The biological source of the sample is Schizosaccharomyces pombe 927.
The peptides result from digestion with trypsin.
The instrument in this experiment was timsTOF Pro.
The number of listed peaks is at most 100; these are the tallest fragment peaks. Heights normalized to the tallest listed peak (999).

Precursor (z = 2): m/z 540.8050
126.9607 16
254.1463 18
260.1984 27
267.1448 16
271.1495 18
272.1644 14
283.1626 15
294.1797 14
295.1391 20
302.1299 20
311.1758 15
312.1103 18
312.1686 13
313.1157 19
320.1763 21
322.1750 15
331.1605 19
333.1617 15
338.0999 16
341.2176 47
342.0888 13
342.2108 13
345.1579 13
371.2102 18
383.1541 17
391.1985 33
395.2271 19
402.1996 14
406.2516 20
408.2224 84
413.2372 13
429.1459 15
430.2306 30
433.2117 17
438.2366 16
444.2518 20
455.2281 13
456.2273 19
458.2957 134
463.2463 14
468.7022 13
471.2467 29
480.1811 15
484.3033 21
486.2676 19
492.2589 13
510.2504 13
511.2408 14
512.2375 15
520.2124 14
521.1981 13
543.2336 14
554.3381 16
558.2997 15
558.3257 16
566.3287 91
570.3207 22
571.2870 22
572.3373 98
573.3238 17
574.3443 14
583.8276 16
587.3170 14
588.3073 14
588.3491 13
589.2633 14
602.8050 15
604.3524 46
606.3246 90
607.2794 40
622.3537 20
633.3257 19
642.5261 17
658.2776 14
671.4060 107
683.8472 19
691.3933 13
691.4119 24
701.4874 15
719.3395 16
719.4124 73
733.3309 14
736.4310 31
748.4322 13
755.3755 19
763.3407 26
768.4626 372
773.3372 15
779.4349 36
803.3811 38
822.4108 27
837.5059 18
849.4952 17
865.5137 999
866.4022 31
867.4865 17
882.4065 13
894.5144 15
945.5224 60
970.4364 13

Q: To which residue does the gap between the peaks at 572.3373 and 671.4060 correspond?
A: The spacing of 99.0687 matches valine (V), whose residue mass is 99.0684.

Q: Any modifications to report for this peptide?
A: No, none to report.

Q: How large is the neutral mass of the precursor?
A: A neutral mass of 1079.595 Da follows from (m/z − 1.00728) × 2.

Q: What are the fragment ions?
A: {"260.1984": "y2", "458.2957": "y4", "572.3373": "y5", "671.4060": "y6", "768.4626": "y7", "865.5137": "y8", "554.3381": "y5-H2O", "295.1391": "b3-H2O", "294.1797": "int. PPV", "408.2224": "int. NPPV", "606.3246": "int. PPVNPT", "622.3537": "int. PVNPTI"}

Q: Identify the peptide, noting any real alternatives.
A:
  TNPPVNPTIK, 99%

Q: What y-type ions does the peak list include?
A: y2, y4, y5, y6, y7 and y8.